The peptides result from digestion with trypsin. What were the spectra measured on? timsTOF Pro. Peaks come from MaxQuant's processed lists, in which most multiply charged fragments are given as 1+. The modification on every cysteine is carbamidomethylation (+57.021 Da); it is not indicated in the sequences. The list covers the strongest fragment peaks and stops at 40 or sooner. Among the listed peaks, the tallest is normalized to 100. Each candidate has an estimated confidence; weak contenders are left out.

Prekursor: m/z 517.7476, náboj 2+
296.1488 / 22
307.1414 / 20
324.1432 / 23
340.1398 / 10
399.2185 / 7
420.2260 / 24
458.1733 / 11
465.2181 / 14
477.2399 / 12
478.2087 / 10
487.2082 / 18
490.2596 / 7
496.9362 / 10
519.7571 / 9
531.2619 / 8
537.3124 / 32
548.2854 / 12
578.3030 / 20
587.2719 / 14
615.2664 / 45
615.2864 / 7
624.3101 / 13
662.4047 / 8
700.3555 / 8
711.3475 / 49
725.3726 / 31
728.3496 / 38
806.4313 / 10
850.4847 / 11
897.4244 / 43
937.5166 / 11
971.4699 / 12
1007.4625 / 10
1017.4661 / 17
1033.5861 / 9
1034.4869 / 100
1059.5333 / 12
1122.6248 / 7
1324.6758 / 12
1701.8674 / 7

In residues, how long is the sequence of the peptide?
The peptide is 7 residues long.

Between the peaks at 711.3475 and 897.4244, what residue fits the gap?
Delta = 186.0769; match: tryptophan (W) (residue mass 186.0793).

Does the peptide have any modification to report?
No reportable modification.

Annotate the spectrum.
296.15: a2
307.14: y2
324.14: b2
420.23: y3
478.21: internal WYQ
487.21: b3
531.26: y4-NH3
548.29: y4
587.27: a4
615.27: b4
700.36: a5
711.35: y5
728.35: b5
897.42: y6
1034.49: prec

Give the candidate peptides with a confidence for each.
1. HWYQLCK	high, 99%